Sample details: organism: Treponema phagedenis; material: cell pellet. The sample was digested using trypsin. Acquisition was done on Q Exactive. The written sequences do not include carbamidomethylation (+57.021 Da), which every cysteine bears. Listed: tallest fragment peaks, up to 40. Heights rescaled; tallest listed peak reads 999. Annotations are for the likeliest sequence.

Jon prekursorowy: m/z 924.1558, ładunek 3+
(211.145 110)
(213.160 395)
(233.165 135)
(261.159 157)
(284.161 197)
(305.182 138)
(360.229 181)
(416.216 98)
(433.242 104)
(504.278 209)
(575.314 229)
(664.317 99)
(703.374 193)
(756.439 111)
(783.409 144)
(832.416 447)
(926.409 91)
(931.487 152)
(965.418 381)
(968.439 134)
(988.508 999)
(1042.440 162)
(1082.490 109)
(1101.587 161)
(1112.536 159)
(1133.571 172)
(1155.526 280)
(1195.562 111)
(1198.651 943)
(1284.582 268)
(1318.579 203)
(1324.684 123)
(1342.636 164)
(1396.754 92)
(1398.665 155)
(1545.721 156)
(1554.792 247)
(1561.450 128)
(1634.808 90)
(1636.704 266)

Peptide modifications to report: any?
No, none.

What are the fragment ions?
305.182 is y3; 433.242 is y4; 504.278 is y5; 575.314 is y6; 703.374 is y7; 832.416 is y8; 931.487 is y9; 988.508 is y10; 1101.587 is y11; 1198.651 is y12; 1634.808 is y16; 213.160 is b2; 360.229 is b3; 1324.684 is b12; 416.216 is y4-NH3; 1554.792 is b14-H2O; 211.145 is int PI; 233.165 is int LF-CO; 261.159 is int LF

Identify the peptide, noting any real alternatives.
VLFLNNAINHGMFTPIGVEQAAQTGK
Confidence in the match: very likely
Next best: nothing close

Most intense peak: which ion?
It is y10 at m/z 988.508: the last 10 residues (GVEQAAQTGK), charge 1+.

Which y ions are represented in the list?
y3, y4, y5, y6, y7, y8, y9, y10, y11, y12 and y16.

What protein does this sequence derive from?
PTS system mannitol-specific EIICBA component (mtlA, A0A0B7H307, Treponema phagedenis), residues 186 to 211.

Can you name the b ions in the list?
b2, b3 and b12.